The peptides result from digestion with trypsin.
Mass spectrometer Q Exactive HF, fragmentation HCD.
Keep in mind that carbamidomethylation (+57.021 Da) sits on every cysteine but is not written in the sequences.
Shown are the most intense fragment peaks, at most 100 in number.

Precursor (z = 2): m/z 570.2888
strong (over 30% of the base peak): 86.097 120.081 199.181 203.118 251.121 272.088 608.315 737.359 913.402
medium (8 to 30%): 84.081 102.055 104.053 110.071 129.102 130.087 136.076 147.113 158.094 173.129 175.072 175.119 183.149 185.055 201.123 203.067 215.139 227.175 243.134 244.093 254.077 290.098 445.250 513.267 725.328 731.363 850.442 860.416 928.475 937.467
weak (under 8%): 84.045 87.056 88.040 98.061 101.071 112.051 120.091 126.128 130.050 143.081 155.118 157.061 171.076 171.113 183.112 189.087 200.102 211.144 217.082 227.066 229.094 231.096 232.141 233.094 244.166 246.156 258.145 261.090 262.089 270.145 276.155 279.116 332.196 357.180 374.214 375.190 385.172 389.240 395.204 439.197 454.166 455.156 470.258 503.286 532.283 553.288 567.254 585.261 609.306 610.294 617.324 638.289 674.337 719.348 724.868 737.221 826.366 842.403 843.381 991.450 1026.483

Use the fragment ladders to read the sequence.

The precursor's neutral mass is 1138.563 Da, given m/z 570.2888 and charge 2+.

y series, C-terminal residue first, counted from water plus a proton (19.018):
y1 175.119: +156.101 = R
y2 232.141: +57.022 = G
y3 395.204: +163.063 = Y
y5 638.289: +243.085 = a gap, perhaps D + Q, or E + N, or G + W
y6 725.328: +87.039 = S
y7 826.366: +101.038 = T
y8 913.402: +87.036 = S
y9 1026.483: +113.081 = L/I
Going from the last y ion to the whole peptide (MH+): 113.09 = L/I

Sequence with mass gaps: LLSTS<243.085>YGR. Any L could be I.

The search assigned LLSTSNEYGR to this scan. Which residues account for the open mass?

Gap 243.085 -> NE (243.086)
Total: 1138.562 Da calculated, 1138.563 Da from the precursor.

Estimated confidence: very high
Ions assigned: y1 175.119, y2 232.141, y3 395.204, y5 638.289, y6 725.328, y7 826.366, y8 913.402, y9 1026.483, b2 227.175, y1-NH3 158.094, a2 199.181, immonium E-H2O 84.045, immonium L/I 86.097, immonium N 87.056, immonium E 102.055, immonium Y 136.076
Likely interfering peptide: DSSLEYAQAR [z=2] - b2 203.067, y2 246.156, b3 290.098, y3 374.214, y4 445.250, y5 608.315, y6 737.359, y7 850.442